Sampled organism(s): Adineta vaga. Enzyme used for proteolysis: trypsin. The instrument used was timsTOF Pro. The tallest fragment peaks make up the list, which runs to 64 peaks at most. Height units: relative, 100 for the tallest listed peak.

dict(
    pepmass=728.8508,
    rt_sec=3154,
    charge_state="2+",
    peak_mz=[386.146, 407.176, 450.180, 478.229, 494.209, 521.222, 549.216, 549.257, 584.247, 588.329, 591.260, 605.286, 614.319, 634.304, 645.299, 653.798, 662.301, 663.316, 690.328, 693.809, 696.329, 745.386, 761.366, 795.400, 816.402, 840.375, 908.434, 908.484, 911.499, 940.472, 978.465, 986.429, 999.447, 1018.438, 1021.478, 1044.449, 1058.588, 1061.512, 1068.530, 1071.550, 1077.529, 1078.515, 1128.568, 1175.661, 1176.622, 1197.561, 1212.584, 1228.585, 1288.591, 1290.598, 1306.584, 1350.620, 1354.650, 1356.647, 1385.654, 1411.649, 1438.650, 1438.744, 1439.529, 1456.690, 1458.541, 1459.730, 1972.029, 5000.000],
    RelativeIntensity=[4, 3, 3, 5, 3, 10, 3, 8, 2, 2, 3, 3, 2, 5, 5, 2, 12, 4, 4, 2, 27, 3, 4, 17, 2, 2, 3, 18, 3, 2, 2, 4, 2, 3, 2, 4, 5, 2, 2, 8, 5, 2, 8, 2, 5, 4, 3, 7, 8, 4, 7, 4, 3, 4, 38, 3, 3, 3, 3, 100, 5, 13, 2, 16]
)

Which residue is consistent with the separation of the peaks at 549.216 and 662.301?
The interval measures 113.085 and matches leucine or isoleucine (L/I), residue mass 113.084.

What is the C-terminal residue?
Arginine (R)

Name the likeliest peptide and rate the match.
APC[Carbamidomethyl]GYLVFASESR, probability 0.99

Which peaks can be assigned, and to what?
| m/z | ion |
|---|---|
| 386.146 | b4 |
| 478.229 | y4 |
| 494.209 | C[Carbamidomethyl]GYL internal |
| 521.222 | a5 |
| 549.216 | b5 |
| 549.257 | y5 |
| 591.260 | PC[Carbamidomethyl]GYL internal |
| 634.304 | a6 |
| 662.301 | b6 |
| 690.328 | PC[Carbamidomethyl]GYLV internal |
| 696.329 | y6 |
| 761.366 | b7 |
| 795.400 | y7 |
| 908.434 | b8 |
| 908.484 | y8 |
| 1071.550 | y9 |
| 1128.568 | y10 |
| 1288.591 | y11 |
| 1385.654 | y12 |
| 1456.690 | p |

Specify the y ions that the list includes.
y4, y5, y6, y7, y8, y9, y10, y11 and y12.

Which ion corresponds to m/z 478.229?
That's y4 at m/z 478.229, in other words the last 4 residues (SESR), charge 1+.

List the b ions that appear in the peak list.
b4, b5, b6, b7 and b8.